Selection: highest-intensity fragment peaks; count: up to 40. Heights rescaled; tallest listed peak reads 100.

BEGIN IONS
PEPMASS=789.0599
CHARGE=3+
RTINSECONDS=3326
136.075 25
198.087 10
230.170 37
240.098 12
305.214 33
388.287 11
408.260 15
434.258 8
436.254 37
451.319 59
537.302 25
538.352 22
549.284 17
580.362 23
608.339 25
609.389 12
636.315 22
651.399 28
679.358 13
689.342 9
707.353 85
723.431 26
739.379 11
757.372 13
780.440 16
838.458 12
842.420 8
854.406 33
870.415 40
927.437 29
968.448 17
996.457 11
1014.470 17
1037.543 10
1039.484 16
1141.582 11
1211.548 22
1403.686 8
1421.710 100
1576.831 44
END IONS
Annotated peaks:
- 1421.710: y10-17
- 707.353: b4
- 451.319: y1
- 870.415: b5
- 305.214: intact tag
- 927.437: b6
- 651.399: y3
- 136.075: imm. Y
- 580.362: y2
- 1211.548: b9-18
- 636.315: b3
- 549.284: b2
- 1014.470: b7
- 780.440: y4
- 679.358: a4
- 739.379: y11-18^2
- 996.457: b7-18
- 1037.543: y6
- 689.342: b4-18
- 842.420: a5
- 434.258: b1
Possible peptides:
1) (tmtpro)-EDSAYGSQSVEQEAEK(tmtpro) - 99%
Mass error: +0.0 ppm; Matched intensity: 60%; Bonds covered: 12 of 15; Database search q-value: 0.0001; From protein: Nuclear factor NF-kappa-B p100 subunit (Nfkb2, Q9WTK5); Measured neutral mass: 2364.158 Da

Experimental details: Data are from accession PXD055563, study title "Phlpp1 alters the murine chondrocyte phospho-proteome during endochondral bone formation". Organism: Mus musculus. Sample conditions: material: chondrocytes; extract: total protein (unenriched); fraction: 07. Proteins were cut into peptides with trypsin. Spectrometer: Orbitrap Fusion Lumos.